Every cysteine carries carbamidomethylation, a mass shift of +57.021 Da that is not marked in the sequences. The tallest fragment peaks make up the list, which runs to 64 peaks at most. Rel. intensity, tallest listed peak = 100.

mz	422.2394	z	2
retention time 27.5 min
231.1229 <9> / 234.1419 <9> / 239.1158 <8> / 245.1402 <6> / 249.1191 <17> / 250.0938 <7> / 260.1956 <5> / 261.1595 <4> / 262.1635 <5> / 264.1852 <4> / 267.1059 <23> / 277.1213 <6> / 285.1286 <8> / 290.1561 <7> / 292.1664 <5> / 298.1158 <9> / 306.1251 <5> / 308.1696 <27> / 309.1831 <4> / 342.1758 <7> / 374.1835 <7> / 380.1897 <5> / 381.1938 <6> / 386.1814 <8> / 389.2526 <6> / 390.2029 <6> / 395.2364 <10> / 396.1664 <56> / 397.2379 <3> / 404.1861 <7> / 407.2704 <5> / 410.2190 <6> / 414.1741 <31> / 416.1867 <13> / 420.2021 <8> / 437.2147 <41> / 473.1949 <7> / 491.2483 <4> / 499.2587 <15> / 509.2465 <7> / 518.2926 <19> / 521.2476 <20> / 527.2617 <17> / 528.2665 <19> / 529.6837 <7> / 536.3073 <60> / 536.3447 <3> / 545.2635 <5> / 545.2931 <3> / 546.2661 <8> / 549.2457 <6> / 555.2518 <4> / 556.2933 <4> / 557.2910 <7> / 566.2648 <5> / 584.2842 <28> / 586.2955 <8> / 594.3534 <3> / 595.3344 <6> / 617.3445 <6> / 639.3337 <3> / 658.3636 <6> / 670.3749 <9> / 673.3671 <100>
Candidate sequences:
1) GIHEFLK (probable, 90%)
Modifications: none; Calculated mass: 842.4650 Da; Mass error: -0.9 ppm; Matched intensity: 52%; Bond coverage: 4 of 6; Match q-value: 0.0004; Precursor neutral mass: 842.464 Da
Fragment assignments:
y2 260.1956
b3 308.1696
y3-H2O 389.2526
int. EFL 390.2029
int. HEF-H2O 396.1664
y3 407.2704
int. HEF 414.1741
b4 437.2147
y4-H2O 518.2926
int. IHEF 527.2617
y4 536.3073
b5-H2O 566.2648
b5 584.2842
y5 673.3671

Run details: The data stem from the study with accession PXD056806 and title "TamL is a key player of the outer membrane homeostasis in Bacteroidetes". The material is from Flavobacterium johnsoniae. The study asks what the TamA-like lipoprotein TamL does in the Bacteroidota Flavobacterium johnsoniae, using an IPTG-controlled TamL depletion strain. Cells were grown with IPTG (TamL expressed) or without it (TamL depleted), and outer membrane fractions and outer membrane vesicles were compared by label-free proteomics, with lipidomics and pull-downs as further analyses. Sample details: medium: CYE medium. Proteins were proteolysed with trypsin. The data come from timsTOF Pro.